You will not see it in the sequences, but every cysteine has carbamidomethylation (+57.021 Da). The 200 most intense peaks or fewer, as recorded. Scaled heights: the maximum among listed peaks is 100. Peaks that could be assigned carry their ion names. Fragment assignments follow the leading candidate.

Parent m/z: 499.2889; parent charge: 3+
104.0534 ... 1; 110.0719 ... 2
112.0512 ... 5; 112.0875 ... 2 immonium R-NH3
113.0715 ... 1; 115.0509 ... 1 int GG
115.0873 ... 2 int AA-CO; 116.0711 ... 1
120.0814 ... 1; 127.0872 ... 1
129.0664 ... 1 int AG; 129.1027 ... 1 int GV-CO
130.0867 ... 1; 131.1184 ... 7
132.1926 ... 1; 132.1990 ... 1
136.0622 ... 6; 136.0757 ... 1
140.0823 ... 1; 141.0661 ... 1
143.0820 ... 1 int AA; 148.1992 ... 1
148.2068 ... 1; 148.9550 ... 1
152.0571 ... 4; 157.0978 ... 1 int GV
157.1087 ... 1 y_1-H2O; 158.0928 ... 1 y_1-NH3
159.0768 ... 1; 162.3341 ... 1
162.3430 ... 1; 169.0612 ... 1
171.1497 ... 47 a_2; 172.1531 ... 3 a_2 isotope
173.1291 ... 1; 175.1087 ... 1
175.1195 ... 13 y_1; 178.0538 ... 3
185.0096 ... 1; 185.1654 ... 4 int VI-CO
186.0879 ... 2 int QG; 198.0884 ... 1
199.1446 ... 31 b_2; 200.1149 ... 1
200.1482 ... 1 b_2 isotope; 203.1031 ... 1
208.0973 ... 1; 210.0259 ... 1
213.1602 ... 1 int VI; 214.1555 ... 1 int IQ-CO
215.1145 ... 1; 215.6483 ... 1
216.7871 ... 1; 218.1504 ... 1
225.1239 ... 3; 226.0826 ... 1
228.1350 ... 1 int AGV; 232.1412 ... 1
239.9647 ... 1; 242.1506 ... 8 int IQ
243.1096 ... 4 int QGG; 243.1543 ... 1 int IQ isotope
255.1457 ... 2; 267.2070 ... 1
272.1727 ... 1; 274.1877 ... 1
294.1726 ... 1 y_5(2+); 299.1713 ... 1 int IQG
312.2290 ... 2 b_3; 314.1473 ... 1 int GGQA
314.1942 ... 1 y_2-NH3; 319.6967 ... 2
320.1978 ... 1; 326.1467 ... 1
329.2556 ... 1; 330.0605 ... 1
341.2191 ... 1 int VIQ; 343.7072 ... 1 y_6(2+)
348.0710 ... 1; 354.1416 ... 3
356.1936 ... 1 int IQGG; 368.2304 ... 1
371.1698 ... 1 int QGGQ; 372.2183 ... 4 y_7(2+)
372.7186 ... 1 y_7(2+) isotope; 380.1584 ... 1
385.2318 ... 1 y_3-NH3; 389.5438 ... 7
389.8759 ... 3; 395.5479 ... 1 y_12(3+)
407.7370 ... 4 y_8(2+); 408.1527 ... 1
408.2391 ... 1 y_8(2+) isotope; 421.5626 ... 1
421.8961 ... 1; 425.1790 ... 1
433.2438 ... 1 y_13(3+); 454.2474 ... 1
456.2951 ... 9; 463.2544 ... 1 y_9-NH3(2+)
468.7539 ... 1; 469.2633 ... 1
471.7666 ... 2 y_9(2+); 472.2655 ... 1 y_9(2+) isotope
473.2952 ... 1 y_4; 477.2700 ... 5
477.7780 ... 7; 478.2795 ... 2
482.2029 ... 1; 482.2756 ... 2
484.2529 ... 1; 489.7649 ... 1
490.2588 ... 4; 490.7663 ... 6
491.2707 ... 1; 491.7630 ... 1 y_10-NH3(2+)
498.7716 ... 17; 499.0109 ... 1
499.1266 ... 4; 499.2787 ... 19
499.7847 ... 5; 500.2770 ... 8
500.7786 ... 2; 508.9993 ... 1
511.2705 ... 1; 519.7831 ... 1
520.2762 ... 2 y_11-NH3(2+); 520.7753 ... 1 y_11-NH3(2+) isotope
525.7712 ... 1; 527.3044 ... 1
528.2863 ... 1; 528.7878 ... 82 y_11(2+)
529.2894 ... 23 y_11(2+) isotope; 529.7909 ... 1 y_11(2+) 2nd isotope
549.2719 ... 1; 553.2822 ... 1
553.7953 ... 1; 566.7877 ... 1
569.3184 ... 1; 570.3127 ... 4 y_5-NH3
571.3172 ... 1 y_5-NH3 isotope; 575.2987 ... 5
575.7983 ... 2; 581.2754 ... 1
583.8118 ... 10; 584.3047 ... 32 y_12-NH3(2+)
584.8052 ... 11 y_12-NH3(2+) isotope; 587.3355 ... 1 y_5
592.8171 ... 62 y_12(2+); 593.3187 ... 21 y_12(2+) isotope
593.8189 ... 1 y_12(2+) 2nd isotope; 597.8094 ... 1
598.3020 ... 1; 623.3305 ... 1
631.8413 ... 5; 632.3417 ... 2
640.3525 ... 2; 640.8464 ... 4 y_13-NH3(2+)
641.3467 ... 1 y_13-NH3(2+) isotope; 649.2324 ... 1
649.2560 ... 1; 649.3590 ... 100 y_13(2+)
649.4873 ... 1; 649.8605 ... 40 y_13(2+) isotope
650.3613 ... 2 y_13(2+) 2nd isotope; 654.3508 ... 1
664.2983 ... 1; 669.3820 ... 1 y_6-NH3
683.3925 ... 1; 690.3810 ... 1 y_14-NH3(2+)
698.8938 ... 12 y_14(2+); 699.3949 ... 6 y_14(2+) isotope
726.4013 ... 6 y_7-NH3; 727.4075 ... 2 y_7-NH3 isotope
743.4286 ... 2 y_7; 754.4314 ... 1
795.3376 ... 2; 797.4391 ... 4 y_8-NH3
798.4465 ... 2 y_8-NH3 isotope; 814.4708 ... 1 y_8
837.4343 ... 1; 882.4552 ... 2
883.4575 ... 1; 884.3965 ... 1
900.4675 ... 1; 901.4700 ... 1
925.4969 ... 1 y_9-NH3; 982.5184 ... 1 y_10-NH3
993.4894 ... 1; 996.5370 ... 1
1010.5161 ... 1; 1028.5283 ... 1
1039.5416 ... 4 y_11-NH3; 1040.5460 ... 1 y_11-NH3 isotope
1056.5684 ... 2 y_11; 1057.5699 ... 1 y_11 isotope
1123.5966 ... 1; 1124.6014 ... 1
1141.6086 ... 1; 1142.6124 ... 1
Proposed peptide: VVIQGGQAGVNAARR
How sure: very high, 99%
Modifications: none; Molecular formula: C62H110N24O19; Calculated monoisotopic mass: 1494.8379 Da; Mass error: +4.6 ppm; Backbone bonds with an ion: 11 of 14; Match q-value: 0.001; Protein: ATP citrate lyase, alpha subunit (aclA, A0A0S4KLD0); Position in protein: 11-25; Species: Candidatus Nitrospira; Order not fixed by the main ion series: A12-R14

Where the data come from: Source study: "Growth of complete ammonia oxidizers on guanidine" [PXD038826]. Origin (species): Candidatus Nitrospira inopinata. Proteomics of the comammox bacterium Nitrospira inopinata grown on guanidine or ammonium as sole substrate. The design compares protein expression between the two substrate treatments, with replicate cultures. Protein digestion was performed with trypsin. Fragmentation: HCD; instrument: Q Exactive HF.